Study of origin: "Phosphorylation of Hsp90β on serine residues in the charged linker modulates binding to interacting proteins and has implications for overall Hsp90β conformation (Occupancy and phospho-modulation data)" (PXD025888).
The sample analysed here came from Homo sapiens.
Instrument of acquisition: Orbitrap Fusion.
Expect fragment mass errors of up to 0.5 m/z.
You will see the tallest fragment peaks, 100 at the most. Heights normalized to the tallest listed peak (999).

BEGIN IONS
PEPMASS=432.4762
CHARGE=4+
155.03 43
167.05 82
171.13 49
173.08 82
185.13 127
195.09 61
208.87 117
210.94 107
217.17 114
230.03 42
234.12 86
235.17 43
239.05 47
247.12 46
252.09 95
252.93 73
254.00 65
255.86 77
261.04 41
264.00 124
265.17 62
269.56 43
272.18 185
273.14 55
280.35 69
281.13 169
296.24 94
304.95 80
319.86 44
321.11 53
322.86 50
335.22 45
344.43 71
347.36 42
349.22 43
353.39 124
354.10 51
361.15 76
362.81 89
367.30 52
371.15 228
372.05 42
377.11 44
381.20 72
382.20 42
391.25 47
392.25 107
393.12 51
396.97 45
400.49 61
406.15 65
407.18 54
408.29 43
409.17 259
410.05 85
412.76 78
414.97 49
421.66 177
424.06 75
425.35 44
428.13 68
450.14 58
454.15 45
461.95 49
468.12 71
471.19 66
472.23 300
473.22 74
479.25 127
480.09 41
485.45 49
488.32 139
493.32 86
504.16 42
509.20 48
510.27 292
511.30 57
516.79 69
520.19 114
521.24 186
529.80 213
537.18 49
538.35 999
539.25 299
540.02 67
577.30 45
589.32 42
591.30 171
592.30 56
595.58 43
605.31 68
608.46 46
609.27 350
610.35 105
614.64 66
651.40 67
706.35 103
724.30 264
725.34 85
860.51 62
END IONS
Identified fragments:
- 185.13: y1
- 272.18: y2
- 371.15: y3
- 472.23: y4
- 609.27: y5
- 724.30: y6
- 362.81: y6^2+
- 860.51: y7
- 488.32: y8^2+
- 281.13: b2
- 409.17: b3
- 167.05: y1-H2O
- 591.30: y5-H2O
- 706.35: y6-H2O
- 520.19: b4-H2O
- 521.24: b4-NH3
- 493.32: b8-H2O^2+
- 381.20: a3
- 538.35: b4 or y13^3+
- 372.05: y3 isotope
- 410.05: b3 isotope
- 473.22: y4 isotope
- 610.35: y5 isotope
- 725.34: y6 isotope
What it could be:
1. NR[Label:13C(6)15N(4)]QEITDK[Label:13C(6)15N(2)]DHTVSR[Label:13C(6)15N(4)] (99%)
Formula: C50[13C]18H115N15[15N]10O26
Monoisotopic mass: 1725.8752 Da
Intensity explained: 44%
Bond coverage: 10 of 13
Protein match: Rho-associated protein kinase 1 (ROCK1, Q13464)
Taxon: Homo sapiens
Precursor neutral mass: 1725.876 Da
Residues the ladder does not order: N1-R2, E4-T6